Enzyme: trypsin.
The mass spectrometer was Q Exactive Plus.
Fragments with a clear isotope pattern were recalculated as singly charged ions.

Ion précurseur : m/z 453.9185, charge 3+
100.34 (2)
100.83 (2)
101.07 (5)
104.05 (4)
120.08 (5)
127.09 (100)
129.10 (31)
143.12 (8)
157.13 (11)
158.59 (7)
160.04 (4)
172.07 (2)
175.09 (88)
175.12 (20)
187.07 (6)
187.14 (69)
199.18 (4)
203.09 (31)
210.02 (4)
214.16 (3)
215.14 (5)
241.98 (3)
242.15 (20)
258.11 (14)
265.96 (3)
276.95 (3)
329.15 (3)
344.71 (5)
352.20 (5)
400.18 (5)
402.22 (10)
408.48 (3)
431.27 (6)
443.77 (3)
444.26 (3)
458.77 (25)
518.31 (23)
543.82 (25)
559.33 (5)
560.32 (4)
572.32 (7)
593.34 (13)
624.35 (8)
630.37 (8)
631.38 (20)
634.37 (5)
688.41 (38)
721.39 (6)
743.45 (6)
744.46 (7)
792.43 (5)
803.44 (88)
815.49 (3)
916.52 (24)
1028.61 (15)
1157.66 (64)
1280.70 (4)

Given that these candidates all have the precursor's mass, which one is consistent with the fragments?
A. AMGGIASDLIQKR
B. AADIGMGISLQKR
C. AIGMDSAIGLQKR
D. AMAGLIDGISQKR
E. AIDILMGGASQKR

Option D. b and y ions that find a matching peak: 4 for A, 5 for B, 3 for C, 13 for D and 4 for E.

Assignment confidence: 99%
Annotated peaks: y7 803.44 | a2 175.09 | y11 1157.66 | y6 688.41 | b2 203.09 | y8^2 458.77 | y10^2 543.82 | y8 916.52 | y4 518.31 | y1 175.12 | y5 631.38 | internal-AGL 242.15 | y7^2 402.22 | y3 431.27 | immonium Q 101.07 | y6^2 344.71 | immonium M 104.05